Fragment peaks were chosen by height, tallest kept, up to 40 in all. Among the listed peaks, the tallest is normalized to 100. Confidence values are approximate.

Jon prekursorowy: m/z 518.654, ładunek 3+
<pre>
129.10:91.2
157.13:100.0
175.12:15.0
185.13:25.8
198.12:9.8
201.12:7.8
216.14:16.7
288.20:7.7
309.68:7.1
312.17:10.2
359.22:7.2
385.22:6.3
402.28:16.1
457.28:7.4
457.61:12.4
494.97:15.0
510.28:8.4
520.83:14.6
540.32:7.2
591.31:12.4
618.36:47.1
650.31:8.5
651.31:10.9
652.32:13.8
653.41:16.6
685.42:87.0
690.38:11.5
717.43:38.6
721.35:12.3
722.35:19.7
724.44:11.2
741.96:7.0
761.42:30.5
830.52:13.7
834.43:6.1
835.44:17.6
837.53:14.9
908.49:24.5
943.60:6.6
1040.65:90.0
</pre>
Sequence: ALGGSKPLIVTDKGVV (90%)
Modifications: none; Formula: C70H124N18O21; Monoisotopic mass: 1552.9188 Da; Share of listed intensity explained: 61%; Bonds covered: 8 of 15; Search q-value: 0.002; Termini: one end was not made by the enzyme; Order not fixed by the main ion series: G3-K6, T11-D12, K13-V16
Peak annotations:
<pre>
129.10:91.2 ?
157.13:100.0 a2
175.12:15.0 ?
185.13:25.8 b2
198.12:9.8 ?
201.12:7.8 ?
216.14:16.7 internal SK
288.20:7.7 ?
309.68:7.1 y6++
312.17:10.2 ?
359.22:7.2 y7++
385.22:6.3 ?
402.28:16.1 y4
457.28:7.4 y14+++
457.61:12.4 y14+++ iso1
494.97:15.0 y15+++
510.28:8.4 ?
520.83:14.6 y10++
540.32:7.2 ?
591.31:12.4 ?
618.36:47.1 y6
650.31:8.5 ?
651.31:10.9 ?
652.32:13.8 ?
653.41:16.6 ?
685.42:87.0 y14++
690.38:11.5 ?
717.43:38.6 y7
721.35:12.3 ?
722.35:19.7 ?
724.44:11.2 b8
741.96:7.0 y15++
761.42:30.5 ?
830.52:13.7 y8
834.43:6.1 ?
835.44:17.6 ?
837.53:14.9 b9
908.49:24.5 ?
943.60:6.6 y9
1040.65:90.0 y10
</pre>

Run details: Proteins were subjected to digestion with trypsin. Measured on Orbitrap Exploris 480 (HCD).